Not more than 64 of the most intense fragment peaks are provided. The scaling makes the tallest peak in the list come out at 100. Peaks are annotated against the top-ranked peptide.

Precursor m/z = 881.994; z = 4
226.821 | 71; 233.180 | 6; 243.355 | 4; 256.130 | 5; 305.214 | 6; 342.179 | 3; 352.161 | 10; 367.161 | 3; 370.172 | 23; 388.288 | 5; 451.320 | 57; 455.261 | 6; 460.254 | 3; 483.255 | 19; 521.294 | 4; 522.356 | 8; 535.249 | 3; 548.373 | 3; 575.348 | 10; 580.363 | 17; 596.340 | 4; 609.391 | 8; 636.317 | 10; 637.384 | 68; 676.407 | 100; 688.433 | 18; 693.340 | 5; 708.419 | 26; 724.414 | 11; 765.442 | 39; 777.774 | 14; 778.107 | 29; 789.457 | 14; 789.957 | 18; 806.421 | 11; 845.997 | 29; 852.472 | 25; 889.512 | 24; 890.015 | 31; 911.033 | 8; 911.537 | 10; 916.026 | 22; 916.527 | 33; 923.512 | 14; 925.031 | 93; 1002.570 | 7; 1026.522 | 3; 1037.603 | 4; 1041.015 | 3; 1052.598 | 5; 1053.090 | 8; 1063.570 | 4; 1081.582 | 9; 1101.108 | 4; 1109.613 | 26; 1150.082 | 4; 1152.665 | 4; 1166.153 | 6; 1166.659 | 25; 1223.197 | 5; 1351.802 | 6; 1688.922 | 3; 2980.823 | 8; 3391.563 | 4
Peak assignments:
y1: 451.320
y2: 580.363
y3: 637.384
y4: 708.419
y5: 765.442
y6: 852.472
y7: 923.512
y9: 1081.582
b2: 521.294
b3: 636.317
b4: 693.340
b5: 806.421
b7: 1351.802
b7^2+: 676.407
b9^2+: 789.457
b10^2+: 845.997
b11^2+: 889.512
b12^2+: 925.031
b15^2+: 1052.598
b16^2+: 1109.613
b17^2+: 1166.153
y9-H2O: 1063.570
b12-H2O^2+: 916.026
b12-NH3^2+: 916.527
b16-NH3^2+: 1101.108
internal SAP: 256.130
internal PGTN: 370.172
internal PGTNI: 483.255
internal PGTNII: 596.340
intact tag: 305.214
b9^2+ 13C: 789.957
b11^2+ 13C: 890.015
b15^2+ 13C: 1053.090
Candidates, best first: {"[TMTpro]-SEDGIIK[TMTpro]PEISAPGTNIISAASGAGEK[TMTpro]": "99%"}
Molecular formula: C135[13C]21H261N33[15N]6O51
Monoisotopic mass: 3523.9555 Da
Share of listed intensity explained: 71%
Bonds covered: 20 of 26
Organism: Bdellovibrio bacteriovorus
Precursor neutral mass: 3523.947 Da
Order not fixed by the main ion series: S1-E2, I6-K7, P8-E9, P13-T15, S19-A20

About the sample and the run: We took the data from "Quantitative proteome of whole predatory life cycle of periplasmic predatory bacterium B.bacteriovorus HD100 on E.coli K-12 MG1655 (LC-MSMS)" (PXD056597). Derived from Bdellovibrio bacteriovorus HD100. Recorded for this sample: strain: HD100 and K-12 MG1655; material: cell pellet; genotype: wild type; medium: Ca/HEPES buffer. Protease: trypsin. The instrument in this experiment was Orbitrap Fusion Lumos.